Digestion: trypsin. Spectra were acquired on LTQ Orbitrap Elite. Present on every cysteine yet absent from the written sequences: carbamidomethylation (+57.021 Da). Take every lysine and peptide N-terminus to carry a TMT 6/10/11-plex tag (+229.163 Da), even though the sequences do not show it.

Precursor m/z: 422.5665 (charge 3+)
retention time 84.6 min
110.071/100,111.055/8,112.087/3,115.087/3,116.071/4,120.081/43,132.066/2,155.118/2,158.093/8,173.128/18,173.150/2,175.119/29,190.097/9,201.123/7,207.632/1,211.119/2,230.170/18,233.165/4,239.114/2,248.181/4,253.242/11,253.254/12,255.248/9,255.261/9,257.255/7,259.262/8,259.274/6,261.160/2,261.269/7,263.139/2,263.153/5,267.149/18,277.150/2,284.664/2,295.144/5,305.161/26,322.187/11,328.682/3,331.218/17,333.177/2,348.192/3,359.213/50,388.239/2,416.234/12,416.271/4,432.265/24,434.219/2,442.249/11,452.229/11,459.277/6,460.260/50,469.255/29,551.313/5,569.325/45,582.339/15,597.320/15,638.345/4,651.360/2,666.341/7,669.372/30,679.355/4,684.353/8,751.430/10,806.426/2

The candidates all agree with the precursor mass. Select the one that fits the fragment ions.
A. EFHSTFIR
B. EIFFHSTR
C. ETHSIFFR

The answer is C. Number of matched b and y ions: 2 for A, 2 for B and 10 for C.

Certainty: near certain, 99%
Assignments: 175.12 -> y_1 +R | 322.19 -> y_2 +F | 469.26 -> y_3 +F | 582.34 -> y_4 +I | 669.37 -> y_5 +S | 806.43 -> y_6 +H | 359.21 -> b_1 +E | 460.26 -> b_2 +T | 597.32 -> b_3 +H | 684.35 -> b_4 +S | 158.09 -> y_1-NH3 | 305.16 -> y_2-NH3 | 452.23 -> y_3-NH3 | 651.36 -> y_5-H2O | 442.25 -> b_2-H2O | 666.34 -> b_4-H2O | 331.22 -> a_1 | 432.27 -> a_2 | 569.33 -> a_3 | 173.13 -> int(SI-CO) | 201.12 -> int(SI) | 211.12 -> int(TH-CO) | 233.17 -> int(IF-CO) | 239.11 -> int(TH) | 261.16 -> int(IF) | 267.15 -> int(FF-CO) | 295.14 -> int(FF) | 348.19 -> int(SIF) | 110.07 -> H immonium | 112.09 -> R-NH3 immonium | 120.08 -> F immonium | 230.17 -> intact tag